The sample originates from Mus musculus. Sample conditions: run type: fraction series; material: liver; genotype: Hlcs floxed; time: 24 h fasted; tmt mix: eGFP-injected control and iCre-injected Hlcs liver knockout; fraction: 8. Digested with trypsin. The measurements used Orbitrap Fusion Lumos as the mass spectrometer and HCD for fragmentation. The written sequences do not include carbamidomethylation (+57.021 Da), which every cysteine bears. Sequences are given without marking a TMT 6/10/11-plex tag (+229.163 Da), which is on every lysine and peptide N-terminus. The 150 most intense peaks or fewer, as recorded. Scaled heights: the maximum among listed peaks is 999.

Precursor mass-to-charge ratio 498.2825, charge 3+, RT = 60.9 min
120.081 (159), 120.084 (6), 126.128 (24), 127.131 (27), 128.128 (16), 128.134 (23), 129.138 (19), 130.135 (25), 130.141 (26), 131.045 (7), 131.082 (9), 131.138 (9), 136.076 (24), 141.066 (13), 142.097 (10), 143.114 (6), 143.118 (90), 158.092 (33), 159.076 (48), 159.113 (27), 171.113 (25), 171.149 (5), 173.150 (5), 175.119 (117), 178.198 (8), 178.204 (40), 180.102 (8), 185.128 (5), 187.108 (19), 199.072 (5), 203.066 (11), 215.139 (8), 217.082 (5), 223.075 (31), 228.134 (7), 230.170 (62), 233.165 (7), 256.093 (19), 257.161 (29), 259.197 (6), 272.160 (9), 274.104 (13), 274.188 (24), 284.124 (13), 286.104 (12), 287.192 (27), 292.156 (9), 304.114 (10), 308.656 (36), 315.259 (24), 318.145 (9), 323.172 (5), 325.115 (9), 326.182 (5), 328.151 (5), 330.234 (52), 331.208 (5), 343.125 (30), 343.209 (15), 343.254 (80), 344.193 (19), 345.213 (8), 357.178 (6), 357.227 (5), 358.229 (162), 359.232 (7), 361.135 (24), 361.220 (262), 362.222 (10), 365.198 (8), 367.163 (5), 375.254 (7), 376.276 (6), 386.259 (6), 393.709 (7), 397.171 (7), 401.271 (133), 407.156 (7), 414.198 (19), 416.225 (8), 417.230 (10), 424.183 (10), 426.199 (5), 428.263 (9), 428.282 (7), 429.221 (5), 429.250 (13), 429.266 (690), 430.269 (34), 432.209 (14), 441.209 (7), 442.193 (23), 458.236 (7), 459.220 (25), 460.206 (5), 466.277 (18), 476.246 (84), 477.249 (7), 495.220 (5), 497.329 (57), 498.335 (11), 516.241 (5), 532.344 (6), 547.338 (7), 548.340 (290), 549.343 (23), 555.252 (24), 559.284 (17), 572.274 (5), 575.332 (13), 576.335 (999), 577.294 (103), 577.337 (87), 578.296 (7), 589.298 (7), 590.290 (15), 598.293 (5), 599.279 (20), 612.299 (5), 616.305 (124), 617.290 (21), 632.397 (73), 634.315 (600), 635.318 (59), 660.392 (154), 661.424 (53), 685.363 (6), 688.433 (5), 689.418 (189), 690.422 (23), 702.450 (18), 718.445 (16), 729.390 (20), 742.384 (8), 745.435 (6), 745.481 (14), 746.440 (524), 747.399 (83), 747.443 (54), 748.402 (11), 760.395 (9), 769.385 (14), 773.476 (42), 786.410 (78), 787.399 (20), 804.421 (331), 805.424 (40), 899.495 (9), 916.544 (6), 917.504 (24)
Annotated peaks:
y1 +R 175.119
y2 +V 274.188
y3 +S 361.220
y4 +D 476.246
y5 +T 577.294
y6 +G 634.315
y7 +L 747.399
y8 +G 804.421
y9 +L 917.504
b1 +G 287.192
b2 +A 358.229
b3 +A 429.266
b4 +F 576.335
b5 +L 689.418
b6 +G 746.440
b8 +LG 916.544
y1-NH3 158.092
y2-NH3 257.161
y3-H2O 343.209
y3-NH3 344.193
y4-H2O 458.236
y4-NH3 459.220
y5-H2O 559.284
y6-H2O 616.305
y6-NH3 617.290
y6-H2O 2+ 308.656
y7-H2O 729.390
y7-H2O 2+ 365.198
y8-H2O 786.410
y8-NH3 787.399
y8-H2O 2+ 393.709
y9-H2O 899.495
a1 259.197
a2 330.234
a3 401.271
a4 548.340
a5 661.424
a6 718.445
int GT-CO 131.082
int GT-H2O 141.066
int LG-CO 143.118
int GT 159.076
int SV-CO 159.113
int LG 171.113
int SV 187.108
int TD-H2O 199.072
int DS 203.066
int TD 217.082
int GLG 228.134
int GTD-H2O 256.093
int LGT 272.160
int GTD 274.104
int TDS-H2O 286.104
int TDS 304.114
int GTDS 361.135
imm F 120.081
whole tag 230.170
tag reporter 126.128
tag reporter 127.131
tag reporter 128.128
tag reporter 128.134
tag reporter 129.138
tag reporter 130.135
tag reporter 130.141
tag reporter 131.138
b2 iso1 359.232
y3 iso1 362.222
b3 iso1 430.269
y4 iso1 477.249
a4 iso1 549.343
b4 iso1 577.337
y5 iso1 578.296
y6 iso1 635.318
b5 iso1 690.422
b6 iso1 747.443
y7 iso1 748.402
y8 iso1 805.424
What it could be:
#1 GAAFLGLGTDSVR (high)
Mods: only the fixed ones
Chemical formula: C63[13C]4H110N17[15N]O20
Theoretical neutral mass: 1491.8248 Da
Explained intensity: 85%
Cleavages seen: 12 of 12
Source protein: Cysteine sulfinic acid decarboxylase (Csad, Q9DBE0)
Taxon: Mus musculus
Stretches of unproven order: none